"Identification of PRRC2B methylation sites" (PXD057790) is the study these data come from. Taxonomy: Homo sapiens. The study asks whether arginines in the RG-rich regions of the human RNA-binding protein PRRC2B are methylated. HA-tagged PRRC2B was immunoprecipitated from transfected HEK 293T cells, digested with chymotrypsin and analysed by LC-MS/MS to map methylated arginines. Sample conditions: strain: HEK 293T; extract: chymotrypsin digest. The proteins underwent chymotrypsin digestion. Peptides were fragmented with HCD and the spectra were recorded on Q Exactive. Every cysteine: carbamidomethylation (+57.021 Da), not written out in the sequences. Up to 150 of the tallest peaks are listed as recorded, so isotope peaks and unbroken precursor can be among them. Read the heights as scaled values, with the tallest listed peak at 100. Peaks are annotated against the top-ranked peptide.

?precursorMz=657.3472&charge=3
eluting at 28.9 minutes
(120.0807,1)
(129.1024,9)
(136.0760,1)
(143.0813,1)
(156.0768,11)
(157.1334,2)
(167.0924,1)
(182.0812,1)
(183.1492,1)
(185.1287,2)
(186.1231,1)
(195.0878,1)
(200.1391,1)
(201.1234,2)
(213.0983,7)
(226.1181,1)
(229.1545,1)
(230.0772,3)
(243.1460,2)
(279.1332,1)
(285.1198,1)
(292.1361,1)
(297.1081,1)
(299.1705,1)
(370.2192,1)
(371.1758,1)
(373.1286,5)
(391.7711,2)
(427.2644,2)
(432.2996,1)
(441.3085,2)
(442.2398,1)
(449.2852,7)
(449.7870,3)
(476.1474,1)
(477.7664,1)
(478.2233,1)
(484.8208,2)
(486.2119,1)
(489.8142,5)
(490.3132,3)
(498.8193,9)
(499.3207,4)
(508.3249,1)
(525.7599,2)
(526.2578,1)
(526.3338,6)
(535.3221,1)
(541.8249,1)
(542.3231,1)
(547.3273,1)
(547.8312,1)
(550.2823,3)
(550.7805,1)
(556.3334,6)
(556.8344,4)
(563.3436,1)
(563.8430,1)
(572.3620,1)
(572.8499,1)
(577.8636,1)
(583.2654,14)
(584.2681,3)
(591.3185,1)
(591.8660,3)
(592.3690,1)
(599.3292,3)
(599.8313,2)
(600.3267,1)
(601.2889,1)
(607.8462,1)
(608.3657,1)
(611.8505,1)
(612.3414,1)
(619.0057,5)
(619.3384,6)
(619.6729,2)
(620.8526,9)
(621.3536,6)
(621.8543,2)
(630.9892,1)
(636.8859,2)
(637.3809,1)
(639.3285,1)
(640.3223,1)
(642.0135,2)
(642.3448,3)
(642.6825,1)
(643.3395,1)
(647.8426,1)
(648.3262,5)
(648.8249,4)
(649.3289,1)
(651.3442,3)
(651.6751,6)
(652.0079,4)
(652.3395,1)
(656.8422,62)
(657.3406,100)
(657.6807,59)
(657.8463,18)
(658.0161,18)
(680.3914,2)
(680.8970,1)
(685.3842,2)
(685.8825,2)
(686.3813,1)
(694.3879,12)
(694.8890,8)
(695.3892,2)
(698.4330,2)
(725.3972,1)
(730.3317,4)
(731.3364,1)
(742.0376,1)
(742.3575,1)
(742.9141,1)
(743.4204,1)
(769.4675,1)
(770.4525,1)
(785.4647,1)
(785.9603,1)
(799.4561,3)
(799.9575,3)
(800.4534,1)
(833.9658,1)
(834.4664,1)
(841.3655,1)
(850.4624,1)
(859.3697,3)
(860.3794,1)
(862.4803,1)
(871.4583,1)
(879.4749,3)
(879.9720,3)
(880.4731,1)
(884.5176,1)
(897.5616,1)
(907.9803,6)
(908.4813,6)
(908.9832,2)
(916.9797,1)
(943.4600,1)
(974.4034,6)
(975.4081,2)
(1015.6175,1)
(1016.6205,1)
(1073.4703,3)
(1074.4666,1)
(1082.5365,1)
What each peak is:
156.08  y1 +H
213.10  y2 +G
373.13  y3 +C
486.21  y4 +L
583.27  y5 +P
292.14  y5^2+
730.33  y6 +F
859.37  y7 +E
974.40  y8 +D
1073.47  y9 +V
601.29  y10^2+ +K
871.46  y15^2+
619.01  y16^3+ +L
442.24  b4
698.43  b6 +KK
769.47  b7 +A
897.56  b8 +K
449.29  b8^2+
498.82  b9^2+ +V
556.33  b10^2+ +D
620.85  b11^2+ +E
694.39  b12^2+ +F
742.91  b13^2+ +P
799.46  b14^2+ +L
879.47  b15^2+ +C
907.98  b16^2+ +G
195.09  y2-H2O
841.37  y7-H2O
489.81  b9-H2O^2+
547.33  b10-H2O^2+
611.85  b11-H2O^2+
612.34  b11-NH3^2+
685.38  b12-H2O^2+
201.12  a2
651.34  prec-H2O^3+
651.68  prec-NH3^3+
200.14  internal-KA
371.18  internal-PLC
120.08  imm(F)
449.79  b8^2+ M+1
490.31  b9-H2O^2+ M+1
499.32  b9^2+ M+1
547.83  b10-H2O^2+ M+1
556.83  b10^2+ M+1
584.27  y5 M+1
619.34  y16^3+ M+1
619.67  y16^3+ M+2
621.35  b11^2+ M+1
621.85  b11^2+ M+2
652.01  prec-NH3^3+ M+1
652.34  prec-NH3^3+ M+2
685.88  b12-H2O^2+ M+1
686.38  b12-H2O^2+ M+2
694.89  b12^2+ M+1
695.39  b12^2+ M+2
731.34  y6 M+1
743.42  b13^2+ M+1
799.96  b14^2+ M+1
800.45  b14^2+ M+2
860.38  y7 M+1
879.97  b15^2+ M+1
880.47  b15^2+ M+2
908.48  b16^2+ M+1
908.98  b16^2+ M+2
975.41  y8 M+1
1074.47  y9 M+1
Proposed sequence: DLGRKKAKVDEFPLCGH (confidence 99%)
Theoretical neutral mass: 1969.0204 Da; Cleavages seen: 14 of 16; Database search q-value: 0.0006; Protein: Large ribosomal subunit protein uL16 (RPL10, P27635); Position in protein: 35-51; Observed mass: 1969.020 Da